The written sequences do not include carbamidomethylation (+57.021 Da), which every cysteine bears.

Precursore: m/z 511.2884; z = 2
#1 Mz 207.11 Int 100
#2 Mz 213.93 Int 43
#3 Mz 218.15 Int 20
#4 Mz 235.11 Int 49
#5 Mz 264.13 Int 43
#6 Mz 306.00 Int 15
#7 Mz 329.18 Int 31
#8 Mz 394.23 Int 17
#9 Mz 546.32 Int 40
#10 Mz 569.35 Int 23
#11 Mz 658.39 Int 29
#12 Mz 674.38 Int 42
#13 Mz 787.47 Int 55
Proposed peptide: AYLQK[+72.0211]QAK
Match probability: 90%
Alternatives: none in contention
Modifications: lactylation on K5
Elemental formula: C46H76N12O14
Calculated monoisotopic mass: 1020.5604 Da
Precursor error: +1.8 ppm
Backbone bonds with an ion: 4 of 7
Species: Homo sapiens
Observed mass: 1020.562 Da
Order taken from the database: A1-Y2, K5-Q6, A7-K8
Fragment annotation: a2 207.11, y2 218.15, b2 235.11, y3-NH3 329.18, y6++ 394.23, y4 546.32, y5 674.38, y6 787.47

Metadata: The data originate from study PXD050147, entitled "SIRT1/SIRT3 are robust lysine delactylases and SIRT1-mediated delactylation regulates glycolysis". Sample: Homo sapiens. Sample details: strain: HepG2; material: cells; health: hepatoblastoma; genotype: SIRT1 knockout; extract: lysine lactylation peptide enrichment (pan anti-Kla). Protease for the digest: trypsin. Spectra were acquired by HCD fragmentation; the instrument was Q Exactive HF.